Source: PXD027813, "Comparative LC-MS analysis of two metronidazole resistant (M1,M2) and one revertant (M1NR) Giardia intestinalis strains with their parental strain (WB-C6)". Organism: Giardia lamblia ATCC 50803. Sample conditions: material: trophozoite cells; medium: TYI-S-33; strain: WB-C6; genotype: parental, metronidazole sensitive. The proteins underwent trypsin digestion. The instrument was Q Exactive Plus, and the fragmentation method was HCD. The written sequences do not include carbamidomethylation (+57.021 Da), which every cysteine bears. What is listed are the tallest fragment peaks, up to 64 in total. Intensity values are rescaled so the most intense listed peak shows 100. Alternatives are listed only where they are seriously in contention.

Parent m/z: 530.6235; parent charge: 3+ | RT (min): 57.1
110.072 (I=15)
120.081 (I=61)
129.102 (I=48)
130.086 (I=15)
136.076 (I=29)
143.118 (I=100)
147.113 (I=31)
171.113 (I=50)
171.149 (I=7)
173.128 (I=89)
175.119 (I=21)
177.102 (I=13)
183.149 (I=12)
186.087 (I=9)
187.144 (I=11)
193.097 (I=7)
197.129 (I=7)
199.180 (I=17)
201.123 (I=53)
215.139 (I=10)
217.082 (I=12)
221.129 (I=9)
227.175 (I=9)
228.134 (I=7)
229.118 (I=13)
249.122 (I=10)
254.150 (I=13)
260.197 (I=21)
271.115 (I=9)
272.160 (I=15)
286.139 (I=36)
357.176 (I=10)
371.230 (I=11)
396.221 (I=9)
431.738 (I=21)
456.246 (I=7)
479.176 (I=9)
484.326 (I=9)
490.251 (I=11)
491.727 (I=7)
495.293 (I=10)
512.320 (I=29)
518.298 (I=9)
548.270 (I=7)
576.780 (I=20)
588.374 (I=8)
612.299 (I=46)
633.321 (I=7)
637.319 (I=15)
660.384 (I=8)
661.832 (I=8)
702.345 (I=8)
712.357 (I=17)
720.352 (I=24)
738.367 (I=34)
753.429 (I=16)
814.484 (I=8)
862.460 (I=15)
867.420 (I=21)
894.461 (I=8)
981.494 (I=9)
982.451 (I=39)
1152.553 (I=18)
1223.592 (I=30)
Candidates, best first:
1. KVANVPSGVTFDDIK (confidence 0.99)
Modifications: none
Molecular formula: C71H116N18O23
Matched intensity: 28%
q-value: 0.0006
Residues whose order the peaks leave open: K1-V5
Fragment ions:
110.072 (I=15) = ?
120.081 (I=61) = immonium F
129.102 (I=48) = y1-H2O
130.086 (I=15) = y1-NH3
136.076 (I=29) = ?
143.118 (I=100) = ?
147.113 (I=31) = y1
171.113 (I=50) = ?
171.149 (I=7) = ?
173.128 (I=89) = ?
175.119 (I=21) = ?
177.102 (I=13) = ?
183.149 (I=12) = ?
186.087 (I=9) = ?
187.144 (I=11) = ?
193.097 (I=7) = ?
197.129 (I=7) = ?
199.180 (I=17) = ?
201.123 (I=53) = ?
215.139 (I=10) = ?
217.082 (I=12) = ?
221.129 (I=9) = ?
227.175 (I=9) = ?
228.134 (I=7) = ?
229.118 (I=13) = ?
249.122 (I=10) = ?
254.150 (I=13) = ?
260.197 (I=21) = y2
271.115 (I=9) = ?
272.160 (I=15) = ?
286.139 (I=36) = ?
357.176 (I=10) = ?
371.230 (I=11) = ?
396.221 (I=9) = b4-NH3
431.738 (I=21) = ?
456.246 (I=7) = ?
479.176 (I=9) = internal TFDD
484.326 (I=9) = a5
490.251 (I=11) = y4
491.727 (I=7) = ?
495.293 (I=10) = b5-NH3
512.320 (I=29) = b5
518.298 (I=9) = ?
548.270 (I=7) = ?
576.780 (I=20) = ?
588.374 (I=8) = ?
612.299 (I=46) = ?
633.321 (I=7) = ?
637.319 (I=15) = y5
660.384 (I=8) = ?
661.832 (I=8) = ?
702.345 (I=8) = ?
712.357 (I=17) = ?
720.352 (I=24) = y6-H2O
738.367 (I=34) = y6
753.429 (I=16) = b8
814.484 (I=8) = ?
862.460 (I=15) = ?
867.420 (I=21) = ?
894.461 (I=8) = y8
981.494 (I=9) = y9
982.451 (I=39) = ?
1152.553 (I=18) = ?
1223.592 (I=30) = ?